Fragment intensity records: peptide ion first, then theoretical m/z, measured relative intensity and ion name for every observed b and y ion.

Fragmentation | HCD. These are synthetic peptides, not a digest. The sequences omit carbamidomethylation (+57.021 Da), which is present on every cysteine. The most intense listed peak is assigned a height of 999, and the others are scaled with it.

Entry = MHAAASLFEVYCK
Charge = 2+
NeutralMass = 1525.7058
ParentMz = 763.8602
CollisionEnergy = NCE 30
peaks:
147.113 : 48 <y1>
269.107 : 999 <b2>
307.143 : 241 <y2>
340.144 : 434 <b3>
411.181 : 134 <b4>
415.205 : 7 <b8^2+>
470.207 : 260 <y3>
479.726 : 17 <b9^2+>
479.739 : 17 <y7^2+>
482.218 : 102 <b5>
529.260 : 6 <b10^2+>
569.275 : 165 <y4>
682.334 : 53 <b7>
698.340 : 319 <y12^2+>
829.403 : 54 <b8>
845.386 : 110 <y6>
958.445 : 158 <b9>
958.470 : 158 <y7>
1045.502 : 170 <y8>
1057.514 : 72 <b10>
1116.539 : 164 <y9>
1187.577 : 270 <y10>
1220.577 : 30 <b11>
1258.614 : 473 <y11>
1395.673 : 13 <y12>
//

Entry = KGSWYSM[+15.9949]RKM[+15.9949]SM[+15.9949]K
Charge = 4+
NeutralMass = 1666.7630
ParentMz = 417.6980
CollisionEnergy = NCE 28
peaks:
147.113 : 71 <y1>
186.124 : 44 <b2>
273.156 : 42 <b3>
294.148 : 29 <y2>
349.498 : 57 <y8^3+>
403.852 : 86 <y9^3+>
459.235 : 323 <b4>
465.879 : 96 <y10^3+>
480.227 : 170 <y7^2+>
494.889 : 72 <y11^3+>
507.893 : 48 <b12^3+>
513.897 : 271 <y12^3+>
523.743 : 999 <y8^2+>
605.275 : 303 <y9^2+>
622.298 : 49 <b5>
698.315 : 62 <y10^2+>
//

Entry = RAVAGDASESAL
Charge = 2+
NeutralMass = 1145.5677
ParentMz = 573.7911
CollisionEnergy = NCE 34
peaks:
132.102 : 457 <y1>
203.139 : 440 <y2>
228.146 : 24 <b2>
285.653 : 38 <b6^2+>
290.171 : 92 <y3>
321.172 : 160 <b7^2+>
327.214 : 138 <b3>
364.688 : 201 <b8^2+>
398.251 : 138 <b4>
419.214 : 11 <y4>
429.209 : 49 <b9^2+>
455.272 : 67 <b5>
472.725 : 82 <b10^2+>
506.246 : 4 <y5>
508.244 : 9 <b11^2+>
570.299 : 715 <b6>
641.337 : 999 <b7>
728.369 : 542 <b8>
857.411 : 548 <b9>
944.443 : 339 <b10>
1015.480 : 223 <b11>
//

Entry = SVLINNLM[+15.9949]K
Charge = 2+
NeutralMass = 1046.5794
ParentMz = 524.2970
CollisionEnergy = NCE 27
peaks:
147.113 : 46 <y1>
187.108 : 706 <b2>
294.148 : 83 <y2>
300.192 : 393 <b3>
374.705 : 20 <y6^2+>
407.232 : 36 <y3>
413.276 : 27 <b4>
431.247 : 332 <y7^2+>
480.781 : 8 <y8^2+>
521.275 : 90 <y4>
635.318 : 692 <y5>
748.402 : 603 <y6>
861.486 : 999 <y7>
//

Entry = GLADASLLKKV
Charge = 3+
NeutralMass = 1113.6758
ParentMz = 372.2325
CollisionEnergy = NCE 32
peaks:
118.086 : 281 <y1>
171.113 : 619 <b2>
246.181 : 999 <y2>
300.726 : 143 <y5^2+>
344.242 : 313 <y6^2+>
374.276 : 765 <y3>
379.760 : 324 <y7^2+>
437.274 : 257 <y8^2+>
472.792 : 307 <y9^2+>
487.360 : 620 <y4>
600.444 : 437 <y5>
687.476 : 606 <y6>
758.513 : 351 <y7>
873.540 : 239 <y8>
//

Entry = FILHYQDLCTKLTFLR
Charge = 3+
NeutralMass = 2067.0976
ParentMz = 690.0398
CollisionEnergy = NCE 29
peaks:
175.119 : 205 <y1>
261.160 : 558 <b2>
288.203 : 51 <y2>
374.244 : 54 <b3>
389.253 : 65 <y6^2+>
435.271 : 105 <y3>
439.777 : 73 <y7^2+>
459.229 : 45 <b7^2+>
511.303 : 203 <b4>
515.771 : 20 <b8^2+>
519.792 : 137 <y8^2+>
536.319 : 431 <y4>
576.334 : 584 <y9^2+>
633.847 : 101 <y10^2+>
649.403 : 692 <y5>
674.366 : 93 <b5>
697.877 : 199 <y11^2+>
710.358 : 21 <b11^2+>
766.900 : 58 <b12^2+>
777.498 : 230 <y6>
779.408 : 999 <y12^2+>
802.425 : 87 <b6>
847.938 : 845 <y13^2+>
878.546 : 268 <y7>
904.480 : 611 <y14^2+>
917.452 : 387 <b7>
961.022 : 25 <y15^2+>
1030.536 : 141 <b8>
1038.576 : 172 <y8>
1151.661 : 59 <y9>
1190.566 : 68 <b9>
1266.688 : 74 <y10>
1291.614 : 41 <b10>
1394.746 : 59 <y11>
1557.809 : 58 <y12>
//